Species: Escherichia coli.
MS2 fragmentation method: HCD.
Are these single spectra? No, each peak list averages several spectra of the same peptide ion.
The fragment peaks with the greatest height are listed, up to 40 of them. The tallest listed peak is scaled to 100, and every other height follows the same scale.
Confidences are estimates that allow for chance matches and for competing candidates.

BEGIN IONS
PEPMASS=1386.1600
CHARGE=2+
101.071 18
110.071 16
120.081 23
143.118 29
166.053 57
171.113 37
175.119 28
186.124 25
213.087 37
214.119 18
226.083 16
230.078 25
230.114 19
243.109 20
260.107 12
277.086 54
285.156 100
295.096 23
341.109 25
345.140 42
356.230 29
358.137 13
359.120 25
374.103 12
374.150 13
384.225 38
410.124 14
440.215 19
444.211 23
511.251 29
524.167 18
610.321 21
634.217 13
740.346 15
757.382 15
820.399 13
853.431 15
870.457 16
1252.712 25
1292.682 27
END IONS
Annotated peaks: y1 (166.053); y2 (295.096); y3 (410.124); y4 (524.167); b2 (171.113); b3 (285.156); b4 (384.225); b8 (870.457); b12 (1292.682); y2-H2O (277.086); y5-H2O (634.217); b7-NH3 (740.346); b8-NH3 (853.431); a2 (143.118); a4 (356.230); NV-CO internal (186.124); PD internal (213.087); NV internal (214.119); ND internal (230.078); QN internal (243.109); MQ internal (260.107); NDE-H2O internal (341.109); QND internal (358.137); NDE internal (359.120); MQN internal (374.150); PDVQ internal (440.215); PDVQA internal (511.251); PDVQAV internal (610.321); imm(Q) (101.071); imm(H) (110.071); imm(F) (120.081)
Likeliest peptide: GLNVMQNLLTAHPDVQAVFAQNDEM[Oxidation]
Match probability: 0.90
Alternatives: none found
Calculated monoisotopic mass: 2770.3055 Da; Matched intensity: 81%; Backbone bonds with an ion: 9 of 24; Protein match: Ribose import binding protein RbsB (rbsB, P02925); Position in protein: 194-218